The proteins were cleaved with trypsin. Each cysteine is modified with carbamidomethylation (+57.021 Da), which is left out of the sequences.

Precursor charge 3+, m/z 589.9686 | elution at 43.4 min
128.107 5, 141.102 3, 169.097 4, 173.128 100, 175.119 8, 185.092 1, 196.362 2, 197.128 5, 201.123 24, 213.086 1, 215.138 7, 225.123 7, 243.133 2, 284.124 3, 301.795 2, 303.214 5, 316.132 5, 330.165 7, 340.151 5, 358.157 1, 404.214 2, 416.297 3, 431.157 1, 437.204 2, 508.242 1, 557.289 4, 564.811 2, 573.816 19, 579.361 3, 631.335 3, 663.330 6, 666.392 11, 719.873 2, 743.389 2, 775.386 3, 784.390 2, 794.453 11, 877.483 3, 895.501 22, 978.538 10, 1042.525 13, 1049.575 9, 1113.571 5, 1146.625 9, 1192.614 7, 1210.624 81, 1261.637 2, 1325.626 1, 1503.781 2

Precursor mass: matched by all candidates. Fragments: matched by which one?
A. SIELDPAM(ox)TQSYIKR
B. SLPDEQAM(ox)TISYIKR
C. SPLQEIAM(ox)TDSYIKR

SIELDPAM(ox)TQSYIKR (A).

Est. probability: 0.99
Assignments: 175.119 -> y1, 303.214 -> y2, 416.297 -> y3, 579.361 -> y4, 666.392 -> y5, 794.453 -> y6, 895.501 -> y7, 1042.525 -> y8, 1113.571 -> y9, 557.289 -> y9++, 1210.624 -> y10, 663.330 -> y11++, 719.873 -> y12++, 784.390 -> y13++, 201.123 -> b2, 330.165 -> b3, 877.483 -> y7-H2O, 978.538 -> y8-CH4SO, 1049.575 -> y9-CH4SO, 1146.625 -> y10-CH4SO, 1192.614 -> y10-H2O, 1503.781 -> y13-CH4SO, 775.386 -> y13-H2O++, 173.128 -> a2, 141.102 -> internal PA-CO, 169.097 -> internal PA, 185.092 -> internal DP-CO, 213.086 -> internal DP, 215.138 -> internal IE-CO, 225.123 -> internal IE-H2O, 243.133 -> internal IE, 284.124 -> internal DPA, 316.132 -> internal PAM(ox), 431.157 -> internal DPAM(ox)